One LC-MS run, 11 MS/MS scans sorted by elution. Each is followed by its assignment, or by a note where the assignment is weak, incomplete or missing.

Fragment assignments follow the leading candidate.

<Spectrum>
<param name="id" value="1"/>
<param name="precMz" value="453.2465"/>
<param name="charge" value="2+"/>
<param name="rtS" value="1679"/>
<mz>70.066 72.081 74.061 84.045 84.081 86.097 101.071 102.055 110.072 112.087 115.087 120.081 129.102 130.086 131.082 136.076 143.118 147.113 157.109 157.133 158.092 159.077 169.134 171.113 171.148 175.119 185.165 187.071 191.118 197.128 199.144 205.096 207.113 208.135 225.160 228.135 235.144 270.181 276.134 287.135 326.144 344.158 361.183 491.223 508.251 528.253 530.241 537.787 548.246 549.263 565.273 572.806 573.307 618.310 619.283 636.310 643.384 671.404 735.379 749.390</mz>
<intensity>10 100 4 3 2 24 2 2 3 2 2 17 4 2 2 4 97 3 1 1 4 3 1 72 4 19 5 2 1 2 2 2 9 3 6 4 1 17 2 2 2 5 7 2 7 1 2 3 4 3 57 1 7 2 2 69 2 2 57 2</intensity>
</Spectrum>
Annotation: immonium V at 72.08 | a2+ at 143.12 | b2+ at 171.11 | y6+ at 636.31 | y7+ at 735.38 | y5+ at 565.27 | y1+ at 175.12 | b3+ at 270.18 | immonium F at 120.08 | y4+ at 508.25 | y3+ at 361.18 | y3-NH3+ at 344.16 | y5-NH3+ at 548.25 | y1-NH3+ at 158.09 | VAG internal at 228.14 | VV-CO internal at 171.15 | GE-CO internal at 159.08 | immonium E-H2O at 84.05 | VV internal at 199.14 | GE internal at 187.07 | y6-NH3+ at 619.28 | y4-NH3+ at 491.22 | immonium E at 102.06 | y2-NH3+ at 287.14 | immonium R-NH3 at 112.09 | AGF internal at 276.13 | GF internal at 205.10 | y1-H2O+ at 157.11
Candidate: AVVAGFGER, secure
Share of listed intensity explained: 83%

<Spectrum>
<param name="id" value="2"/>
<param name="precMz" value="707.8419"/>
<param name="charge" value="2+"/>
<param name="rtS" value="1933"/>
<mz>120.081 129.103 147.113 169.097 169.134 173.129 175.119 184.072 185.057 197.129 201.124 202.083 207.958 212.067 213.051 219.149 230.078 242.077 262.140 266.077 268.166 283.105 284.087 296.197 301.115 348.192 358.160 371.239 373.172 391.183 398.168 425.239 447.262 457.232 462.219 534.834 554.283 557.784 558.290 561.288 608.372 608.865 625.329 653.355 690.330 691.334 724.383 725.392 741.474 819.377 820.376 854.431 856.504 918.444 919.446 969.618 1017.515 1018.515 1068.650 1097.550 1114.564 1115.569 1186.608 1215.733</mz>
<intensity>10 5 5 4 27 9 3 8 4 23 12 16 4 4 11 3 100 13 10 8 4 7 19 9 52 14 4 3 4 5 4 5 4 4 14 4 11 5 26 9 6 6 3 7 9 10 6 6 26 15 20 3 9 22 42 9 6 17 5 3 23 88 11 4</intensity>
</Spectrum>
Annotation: b2+ at 230.08 | b3+ at 301.12 | PV-CO internal at 169.13 | PV internal at 197.13 | y10+ at 1114.56 | y8+ at 918.44 | b3-NH3+ at 284.09 | a2+ at 202.08 | y7+ at 819.38 | y4+ at 462.22 | b2-NH3+ at 213.05 | PVVEE internal at 554.28 | y2+ at 262.14 | y5+ at 561.29 | y6+ at 690.33 | PVV internal at 296.20 | PVVEEV internal at 653.36 | b3-H2O+ at 283.11 | y9+ at 1017.52 | PVVE internal at 425.24 | y1-H2O+ at 129.10 | y1+ at 147.11 | y10++ at 557.78 | y3+ at 391.18 | VEE internal at 358.16 | b4+ at 398.17 | y3-H2O+ at 373.17 | AP internal at 169.10 | APV internal at 268.17 | b2-H2O+ at 212.07 | VVEE internal at 457.23
Candidate: NDAPVVEEVAEDK, secure
Share of listed intensity explained: 52%

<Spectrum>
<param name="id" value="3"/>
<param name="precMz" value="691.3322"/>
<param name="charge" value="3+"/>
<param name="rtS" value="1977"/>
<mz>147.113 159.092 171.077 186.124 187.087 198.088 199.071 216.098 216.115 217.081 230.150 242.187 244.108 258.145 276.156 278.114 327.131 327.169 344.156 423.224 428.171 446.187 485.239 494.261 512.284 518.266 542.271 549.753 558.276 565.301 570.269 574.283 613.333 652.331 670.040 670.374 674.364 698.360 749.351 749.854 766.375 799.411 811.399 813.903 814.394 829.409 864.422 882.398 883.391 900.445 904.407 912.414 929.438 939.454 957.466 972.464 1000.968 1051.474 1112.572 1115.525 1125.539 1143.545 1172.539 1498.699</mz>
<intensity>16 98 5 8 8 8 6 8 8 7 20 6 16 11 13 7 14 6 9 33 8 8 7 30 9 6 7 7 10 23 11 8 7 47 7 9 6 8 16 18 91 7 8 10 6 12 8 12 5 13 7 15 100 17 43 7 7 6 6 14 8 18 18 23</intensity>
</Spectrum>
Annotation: y8+ at 929.44 | immonium W at 159.09 | y7+ at 766.38 | y6+ at 652.33 | b11+ at 957.47 | y3+ at 423.22 | y4+ at 494.26 | y5+ at 565.30 | y14+ at 1498.70 | TK internal at 230.15 | y10+ at 1172.54 | y14++ at 749.85 | b12+ at 1143.55 | b11-H2O+ at 939.45 | y1+ at 147.11 | GW internal at 244.11 | y7-NH3+ at 749.35 | y8-NH3+ at 912.41 | y9+ at 1115.53 | b4-H2O+ at 327.13 | y2+ at 276.16 | b10+ at 900.45 | b9+ at 829.41 | PGTAGW internal at 570.27 | y2-H2O+ at 258.15 | y15++ at 813.90 | NSAA internal at 344.16 | b9-H2O+ at 811.40 | y16++ at 864.42 | b12-H2O+ at 1125.54 | b3-H2O+ at 198.09 | GW-CO internal at 216.12 | b5+ at 446.19 | b3+ at 216.10 | b6+ at 574.28 | YN internal at 278.11 | SE internal at 217.08 | y18++ at 972.46 | y9-NH3++ at 549.75 | y19++ at 1000.97 | SE-H2O internal at 199.07 | b7-H2O++ at 327.17
Candidate: AGSETKPGTAGWYNSAAFEK, secure
Share of listed intensity explained: 84%

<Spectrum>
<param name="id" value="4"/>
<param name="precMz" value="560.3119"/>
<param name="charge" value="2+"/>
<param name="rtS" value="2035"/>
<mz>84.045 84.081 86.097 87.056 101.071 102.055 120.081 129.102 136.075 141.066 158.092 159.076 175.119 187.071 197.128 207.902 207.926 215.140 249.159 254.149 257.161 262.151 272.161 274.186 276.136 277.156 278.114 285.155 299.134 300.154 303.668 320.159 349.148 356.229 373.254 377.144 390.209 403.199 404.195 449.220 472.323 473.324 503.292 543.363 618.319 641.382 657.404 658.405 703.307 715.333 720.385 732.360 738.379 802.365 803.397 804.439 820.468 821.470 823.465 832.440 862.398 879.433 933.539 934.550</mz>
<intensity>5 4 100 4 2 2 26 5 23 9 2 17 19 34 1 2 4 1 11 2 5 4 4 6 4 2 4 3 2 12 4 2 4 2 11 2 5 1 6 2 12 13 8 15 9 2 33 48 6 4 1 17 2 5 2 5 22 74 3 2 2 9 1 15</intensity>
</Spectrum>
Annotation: immonium L/I at 86.10 | b2+ at 187.07 | y6+ at 657.40 | immonium Y at 136.08 | y7+ at 820.47 | y1+ at 175.12 | a2+ at 159.08 | y5+ at 543.36 | y4+ at 472.32 | b3+ at 300.15 | y3+ at 373.25 | IY-CO internal at 249.16 | y2+ at 274.19 | y2-NH3+ at 257.16 | immonium E-H2O at 84.05 | YNA internal at 349.15 | YN internal at 278.11 | immonium N at 87.06 | a3+ at 272.16 | NAV internal at 285.16 | IY internal at 277.16 | y3-NH3+ at 356.23 | y1-NH3+ at 158.09 | immonium E at 102.06 | y8+ at 933.54
Candidate: GEIYNAVVVR, secure
Share of listed intensity explained: 53%

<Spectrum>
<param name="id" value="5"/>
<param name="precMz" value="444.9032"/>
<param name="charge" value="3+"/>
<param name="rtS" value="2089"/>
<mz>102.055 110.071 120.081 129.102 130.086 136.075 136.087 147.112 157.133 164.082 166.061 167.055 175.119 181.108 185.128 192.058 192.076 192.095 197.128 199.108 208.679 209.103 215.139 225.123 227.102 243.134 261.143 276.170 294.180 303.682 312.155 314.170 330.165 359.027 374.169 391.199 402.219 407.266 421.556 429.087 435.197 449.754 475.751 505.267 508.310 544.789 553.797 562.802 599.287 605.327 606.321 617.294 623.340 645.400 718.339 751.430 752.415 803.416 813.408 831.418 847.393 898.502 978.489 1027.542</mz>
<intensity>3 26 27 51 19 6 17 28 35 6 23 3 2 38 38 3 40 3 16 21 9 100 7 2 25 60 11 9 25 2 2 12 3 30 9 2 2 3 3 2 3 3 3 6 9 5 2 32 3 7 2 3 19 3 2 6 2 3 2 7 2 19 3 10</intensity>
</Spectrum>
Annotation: b2+ at 209.10 | y1-H2O+ at 129.10 | a2+ at 181.11 | y9++ at 562.80 | y1+ at 147.11 | immonium F at 120.08 | immonium H at 110.07 | y2+ at 294.18 | PE internal at 227.10 | PE-CO internal at 199.11 | y1-NH3+ at 130.09 | y7+ at 898.50 | y5+ at 623.34 | TI-H2O internal at 197.13 | y8+ at 1027.54 | y4+ at 508.31 | y2-H2O+ at 276.17 | PEF internal at 374.17 | TI internal at 215.14 | y5-H2O+ at 605.33 | y6+ at 751.43 | y8-H2O++ at 505.27 | y7++ at 449.75 | b4+ at 435.20 | PEFKD internal at 617.29 | y3+ at 407.27 | immonium E at 102.06 | DTI internal at 330.17 | PEFKDT internal at 718.34 | DTI-H2O internal at 312.16 | FKD internal at 391.20 | y9-H2O++ at 553.80
Candidate: AHPEFKDTIFK, secure
Share of listed intensity explained: 61%

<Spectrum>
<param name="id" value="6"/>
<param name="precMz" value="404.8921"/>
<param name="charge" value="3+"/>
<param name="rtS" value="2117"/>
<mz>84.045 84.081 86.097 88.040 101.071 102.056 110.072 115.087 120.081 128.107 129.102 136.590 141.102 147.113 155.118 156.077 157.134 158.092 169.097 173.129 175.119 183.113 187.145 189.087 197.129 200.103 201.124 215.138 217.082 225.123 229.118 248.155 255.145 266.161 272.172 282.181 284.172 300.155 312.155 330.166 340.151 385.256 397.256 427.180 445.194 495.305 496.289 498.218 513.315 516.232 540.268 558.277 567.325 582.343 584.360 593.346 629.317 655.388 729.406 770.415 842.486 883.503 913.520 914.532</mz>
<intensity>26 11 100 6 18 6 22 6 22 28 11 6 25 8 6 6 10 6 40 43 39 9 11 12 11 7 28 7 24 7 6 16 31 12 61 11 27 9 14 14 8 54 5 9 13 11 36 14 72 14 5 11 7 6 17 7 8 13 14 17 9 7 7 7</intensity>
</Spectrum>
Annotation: immonium L/I at 86.10 | y4+ at 513.32 | y2+ at 272.17 | y3+ at 385.26 | a2+ at 173.13 | y1+ at 175.12 | y4-NH3+ at 496.29 | y2-NH3+ at 255.15 | b2+ at 201.12 | immonium E-H2O at 84.05 | SE internal at 217.08 | immonium Q at 101.07 | y7+ at 770.42 | b3+ at 330.17 | b3-H2O+ at 312.16 | SELD internal at 445.19 | y6+ at 655.39 | SE-CO internal at 189.09 | b5+ at 558.28 | y4-H2O+ at 495.31 | LDA internal at 300.16 | b2-H2O+ at 183.11 | b6+ at 629.32 | y5-NH3+ at 567.33 | y8+ at 883.50 | AQ internal at 200.10 | immonium D at 88.04 | y2++ at 136.59 | immonium E at 102.06 | y1-NH3+ at 158.09 | LD internal at 229.12 | b5-H2O+ at 540.27
Candidate: ISELDAAQLPR, uncertain or LSELDAAQLPR, uncertain
I/L variants: identical fragment masses.

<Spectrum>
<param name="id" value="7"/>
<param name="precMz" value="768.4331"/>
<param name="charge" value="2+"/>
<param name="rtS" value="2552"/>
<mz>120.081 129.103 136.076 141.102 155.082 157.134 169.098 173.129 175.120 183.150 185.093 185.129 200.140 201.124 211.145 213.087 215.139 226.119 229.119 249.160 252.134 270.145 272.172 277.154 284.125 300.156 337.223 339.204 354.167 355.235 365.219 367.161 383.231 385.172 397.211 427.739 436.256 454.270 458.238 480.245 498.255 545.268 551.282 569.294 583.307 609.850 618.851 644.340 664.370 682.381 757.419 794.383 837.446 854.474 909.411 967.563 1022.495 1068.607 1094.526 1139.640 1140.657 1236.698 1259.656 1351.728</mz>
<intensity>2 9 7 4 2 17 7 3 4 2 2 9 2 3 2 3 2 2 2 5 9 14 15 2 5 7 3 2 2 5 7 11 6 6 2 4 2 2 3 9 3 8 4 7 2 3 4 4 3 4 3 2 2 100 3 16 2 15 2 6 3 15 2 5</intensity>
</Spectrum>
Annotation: y8+ at 854.47 | a2+ at 157.13 | y9+ at 967.56 | y12+ at 1236.70 | y2+ at 272.17 | y10+ at 1068.61 | PAT internal at 270.15 | b2+ at 185.13 | PAT-H2O internal at 252.13 | y5+ at 545.27 | b3+ at 300.16 | PA internal at 169.10 | b6+ at 569.29 | DPAT internal at 385.17 | y11+ at 1139.64 | PATL internal at 383.23 | DPA internal at 284.13 | y13+ at 1351.73 | y12++ at 618.85 | b7+ at 682.38 | y6+ at 644.34 | y1+ at 175.12 | PA-CO internal at 141.10 | y8++ at 427.74 | b6-H2O+ at 551.28 | DP internal at 213.09 | b7-H2O+ at 664.37 | y12-H2O++ at 609.85 | y7+ at 757.42 | y4+ at 458.24 | ID-CO internal at 201.12 | PLVSG internal at 454.27 | TL internal at 215.14 | y8-NH3+ at 837.45 | ID internal at 229.12 | LP internal at 211.15 | DP-CO internal at 185.09 | LP-CO internal at 183.15 | PLVSGE internal at 583.31 | b4+ at 397.21
Candidate: AIDPATLPLVSGEPR, probable or ALDPATLPLVSGEPR, outside chance
I/L variants: identical fragment masses.
Share of listed intensity explained: 79%

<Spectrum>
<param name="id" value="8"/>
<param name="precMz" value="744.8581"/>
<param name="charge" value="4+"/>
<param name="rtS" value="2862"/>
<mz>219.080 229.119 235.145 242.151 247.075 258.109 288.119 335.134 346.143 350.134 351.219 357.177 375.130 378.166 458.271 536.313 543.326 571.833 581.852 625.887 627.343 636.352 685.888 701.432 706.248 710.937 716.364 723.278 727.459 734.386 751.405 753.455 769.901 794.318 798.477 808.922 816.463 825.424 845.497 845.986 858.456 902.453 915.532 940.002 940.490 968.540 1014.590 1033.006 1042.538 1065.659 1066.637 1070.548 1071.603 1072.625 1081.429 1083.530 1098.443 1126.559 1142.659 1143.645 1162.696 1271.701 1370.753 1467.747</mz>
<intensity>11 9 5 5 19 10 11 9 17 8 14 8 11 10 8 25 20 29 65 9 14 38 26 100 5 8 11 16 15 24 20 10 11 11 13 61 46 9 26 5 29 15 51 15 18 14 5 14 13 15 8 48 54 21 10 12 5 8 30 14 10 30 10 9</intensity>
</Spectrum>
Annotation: y6+ at 701.43 | y15++ at 808.92 | y10+ at 1071.60 | y8+ at 915.53 | y7+ at 816.46 | y12++ at 636.35 | y11+ at 1142.66 | y12+ at 1271.70 | y16++ at 858.46 | y11++ at 571.83 | y13++ at 685.89 | y10++ at 536.31 | y14++ at 751.41 | DM internal at 247.08 | VDM internal at 346.14 | b7-NH3+ at 723.28 | y17++ at 940.00 | y6++ at 351.22 | y12-H2O++ at 627.34 | y19++ at 1033.01 | y20++ at 1083.53 | b4-NH3+ at 375.13 | TGE internal at 288.12 | DM-CO internal at 219.08 | b8-NH3+ at 794.32 | YVD internal at 378.17 | EAG internal at 258.11 | b11-NH3+ at 1081.43 | y13+ at 1370.75 | VE internal at 229.12 | b3+ at 335.13 | VEAG internal at 357.18 | GEY internal at 350.13 | y8++ at 458.27 | y9+ at 1014.59 | b11+ at 1098.44
Candidate: GNYGYNAATGEYVDMVEAGVVDPTKVTR, secure
Share of listed intensity explained: 65%

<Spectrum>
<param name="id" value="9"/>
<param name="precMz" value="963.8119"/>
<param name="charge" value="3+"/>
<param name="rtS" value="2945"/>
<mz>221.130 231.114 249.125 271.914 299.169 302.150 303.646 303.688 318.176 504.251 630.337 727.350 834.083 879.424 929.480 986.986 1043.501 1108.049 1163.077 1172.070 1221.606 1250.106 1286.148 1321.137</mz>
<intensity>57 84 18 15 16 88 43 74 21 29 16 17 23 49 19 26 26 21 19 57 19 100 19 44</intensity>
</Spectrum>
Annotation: y22++ at 1250.11 | b3-H2O+ at 302.15 | b2-H2O+ at 231.11 | a2+ at 221.13 | y20++ at 1172.07 | y8+ at 879.42 | y24++ at 1321.14 | y17++ at 986.99 | y18++ at 1043.50 | y3+ at 318.18 | y16++ at 929.48 | y20-H2O++ at 1163.08 | y21++ at 1221.61 | b2+ at 249.13 | AAGV internal at 299.17
Candidate: FTAAGVEQIDYKDTETLKDFIGENGK, probable
Share of listed intensity explained: 71%

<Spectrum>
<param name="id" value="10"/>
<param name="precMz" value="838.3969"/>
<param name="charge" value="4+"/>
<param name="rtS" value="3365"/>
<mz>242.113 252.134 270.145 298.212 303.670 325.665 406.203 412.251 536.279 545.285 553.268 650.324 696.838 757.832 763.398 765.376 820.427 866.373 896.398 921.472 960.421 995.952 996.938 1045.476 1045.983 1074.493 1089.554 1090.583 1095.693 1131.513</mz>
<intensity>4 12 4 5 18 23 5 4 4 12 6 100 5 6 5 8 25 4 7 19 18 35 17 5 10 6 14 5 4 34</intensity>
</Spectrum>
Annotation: y6+ at 650.32 | b19++ at 995.95 | b22++ at 1131.51 | y8+ at 820.43 | y6++ at 325.67 | y9+ at 921.47 | b18++ at 960.42 | y11+ at 1089.55 | y11++ at 545.29 | PAT-H2O internal at 252.13 | b20++ isotope at 1045.98 | y5+ at 553.27 | b15++ at 757.83 | b20++ at 1045.48 | y4+ at 406.20 | y7+ at 763.40 | b3-H2O+ at 242.11 | y11-H2O++ at 536.28 | PAT internal at 270.15
Candidate: STAEGETGHAHGHLEYLEAVGDPATGLPFGSSR, probable
Share of listed intensity explained: 81%

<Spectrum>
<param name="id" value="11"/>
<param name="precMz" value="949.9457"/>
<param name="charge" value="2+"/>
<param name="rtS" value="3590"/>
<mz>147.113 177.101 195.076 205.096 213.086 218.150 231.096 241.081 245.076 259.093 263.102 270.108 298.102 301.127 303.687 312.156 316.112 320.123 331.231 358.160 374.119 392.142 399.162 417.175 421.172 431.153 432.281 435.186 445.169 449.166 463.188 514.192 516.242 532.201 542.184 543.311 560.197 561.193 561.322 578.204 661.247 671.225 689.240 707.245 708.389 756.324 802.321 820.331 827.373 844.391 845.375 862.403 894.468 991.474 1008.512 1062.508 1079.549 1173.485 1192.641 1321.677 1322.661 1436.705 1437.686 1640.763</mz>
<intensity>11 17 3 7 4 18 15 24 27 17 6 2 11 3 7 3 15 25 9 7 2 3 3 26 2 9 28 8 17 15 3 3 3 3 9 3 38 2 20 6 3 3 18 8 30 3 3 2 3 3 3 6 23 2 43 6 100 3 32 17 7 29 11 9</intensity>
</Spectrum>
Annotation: y9+ at 1079.55 | y8+ at 1008.51 | b5-H2O+ at 560.20 | y10+ at 1192.64 | y6+ at 708.39 | y12+ at 1436.71 | y4+ at 432.28 | DE internal at 245.08 | GFD internal at 320.12 | b2-H2O+ at 241.08 | y7+ at 894.47 | y5+ at 561.32 | b6-H2O+ at 689.24 | y2+ at 218.15 | b4-H2O+ at 445.17 | y11+ at 1321.68 | b2+ at 259.09 | GF-CO internal at 177.10 | EGFD internal at 449.17 | a2+ at 231.10 | b3+ at 316.11 | b3-H2O+ at 298.10 | y1+ at 147.11 | y3+ at 331.23 | b6+ at 707.25 | a4+ at 435.19 | DEI internal at 358.16 | GF internal at 205.10 | FD internal at 263.10 | y9-NH3+ at 1062.51 | b5+ at 578.20 | FDE internal at 392.14 | y5-H2O+ at 543.31 | b4+ at 463.19 | b7-H2O+ at 802.32 | NW internal at 301.13 | b10-H2O+ at 1173.49 | b7+ at 820.33 | y8-NH3+ at 991.47
Candidate: EEGFDEIANWFETLAK, secure
Share of listed intensity explained: 84%; Source protein: Rubrerythrin (BGV66_16430, A0A108NGF1)

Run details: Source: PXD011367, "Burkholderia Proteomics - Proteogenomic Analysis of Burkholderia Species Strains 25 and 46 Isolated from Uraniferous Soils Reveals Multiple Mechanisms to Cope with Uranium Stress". The sample material stems from Burkholderia sp. H5.7(2011). Sample conditions: strain: SRS-46; genome: SAMN08567954; material: cells; treatment: untreated (no uranium); dose: 0 µM uranium; time: 1 day; medium: 4 M medium with 0.04% yeast extract. Proteins were digested with trypsin. Instrument = Q Exactive.